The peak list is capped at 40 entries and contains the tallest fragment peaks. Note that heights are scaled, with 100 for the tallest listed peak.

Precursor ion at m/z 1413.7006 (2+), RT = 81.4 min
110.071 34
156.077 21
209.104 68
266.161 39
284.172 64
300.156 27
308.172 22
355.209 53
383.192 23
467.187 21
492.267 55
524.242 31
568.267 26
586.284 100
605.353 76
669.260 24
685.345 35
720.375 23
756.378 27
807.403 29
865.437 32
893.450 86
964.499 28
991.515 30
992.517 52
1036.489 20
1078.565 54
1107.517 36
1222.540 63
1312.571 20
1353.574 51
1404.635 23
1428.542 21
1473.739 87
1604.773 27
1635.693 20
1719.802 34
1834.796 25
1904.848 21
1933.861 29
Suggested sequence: DALTNAVAHVDDMPNALSALSDLHAHK (confident, 99%)
Modifications: none | Elemental formula: C120H192N36O41S | Theoretical neutral mass: 2825.3766 Da | Precursor mass error: +3.5 ppm | Explained intensity: 59% | Bond coverage: 13 of 26 | Source protein: Hemoglobin subunit alpha (HBA1, P69905) | Position in protein: 65-91 | Protein's organism: Homo sapiens | Observed mass: 2825.387 Da
Peaks accounted for: 586.284 (b6) | 893.450 (b9) | 605.353 (y5) | 209.104 (internal AH) | 284.172 (y2) | 492.267 (y4) | 1078.565 (y10) | 355.209 (y3) | 992.517 (b10) | 266.161 (y2-H2O) | 685.345 (b7) | 110.071 (imm H) | 807.403 (y7) | 756.378 (b8) | 300.156 (b3) | 568.267 (b6-H2O) | 383.192 (b4-H2O) | 720.375 (y6) | 308.172 (internal VAH) | 467.187 (internal HVDD)

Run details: The specimen is from Homo sapiens. How were the ions fragmented? By HCD.